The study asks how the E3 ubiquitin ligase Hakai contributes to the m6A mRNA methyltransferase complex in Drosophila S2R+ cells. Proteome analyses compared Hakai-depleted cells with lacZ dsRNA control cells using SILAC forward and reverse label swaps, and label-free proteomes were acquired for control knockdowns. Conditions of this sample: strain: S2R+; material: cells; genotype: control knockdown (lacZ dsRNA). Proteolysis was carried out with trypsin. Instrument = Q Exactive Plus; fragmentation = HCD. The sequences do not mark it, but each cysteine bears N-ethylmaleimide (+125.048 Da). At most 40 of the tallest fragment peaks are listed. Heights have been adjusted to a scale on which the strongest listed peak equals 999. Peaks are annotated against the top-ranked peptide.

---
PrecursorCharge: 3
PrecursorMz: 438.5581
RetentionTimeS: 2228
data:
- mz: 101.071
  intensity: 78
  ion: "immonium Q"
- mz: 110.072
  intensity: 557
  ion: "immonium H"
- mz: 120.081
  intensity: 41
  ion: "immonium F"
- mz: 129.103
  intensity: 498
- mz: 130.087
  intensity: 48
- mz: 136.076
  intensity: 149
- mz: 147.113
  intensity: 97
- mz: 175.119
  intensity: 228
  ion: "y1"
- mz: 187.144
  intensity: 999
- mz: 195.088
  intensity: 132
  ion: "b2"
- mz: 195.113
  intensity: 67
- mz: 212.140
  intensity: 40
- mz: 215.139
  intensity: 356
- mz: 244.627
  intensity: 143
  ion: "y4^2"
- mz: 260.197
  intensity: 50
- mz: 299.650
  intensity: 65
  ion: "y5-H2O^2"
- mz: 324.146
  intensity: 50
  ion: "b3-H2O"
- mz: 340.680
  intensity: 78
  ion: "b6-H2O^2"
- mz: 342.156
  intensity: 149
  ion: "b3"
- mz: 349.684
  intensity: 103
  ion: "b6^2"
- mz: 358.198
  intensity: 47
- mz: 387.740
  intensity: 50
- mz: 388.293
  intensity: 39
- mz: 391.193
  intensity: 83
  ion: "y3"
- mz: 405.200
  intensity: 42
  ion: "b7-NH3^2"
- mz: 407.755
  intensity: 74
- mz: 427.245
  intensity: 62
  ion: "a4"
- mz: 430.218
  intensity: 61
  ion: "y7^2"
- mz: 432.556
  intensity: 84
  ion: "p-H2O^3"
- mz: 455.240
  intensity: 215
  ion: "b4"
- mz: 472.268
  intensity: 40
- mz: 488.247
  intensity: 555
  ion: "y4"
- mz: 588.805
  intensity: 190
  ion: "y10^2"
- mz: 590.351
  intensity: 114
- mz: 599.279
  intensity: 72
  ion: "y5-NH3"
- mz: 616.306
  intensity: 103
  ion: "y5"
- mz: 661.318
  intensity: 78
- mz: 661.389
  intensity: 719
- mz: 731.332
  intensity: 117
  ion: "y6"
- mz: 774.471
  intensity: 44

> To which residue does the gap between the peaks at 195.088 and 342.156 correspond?
Observed 147.068, residue mass 147.068, matched to phenylalanine (F).

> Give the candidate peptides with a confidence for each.
HGFIKDQPTDR
Posterior probability: 99%
Probably mixed in: TLASDLKK/2 at m/z 438.26, with 147.113 [y1], 215.139 [b2], 388.293 [y3], 590.351 [y5], 661.389 [y6], 774.471 [y7]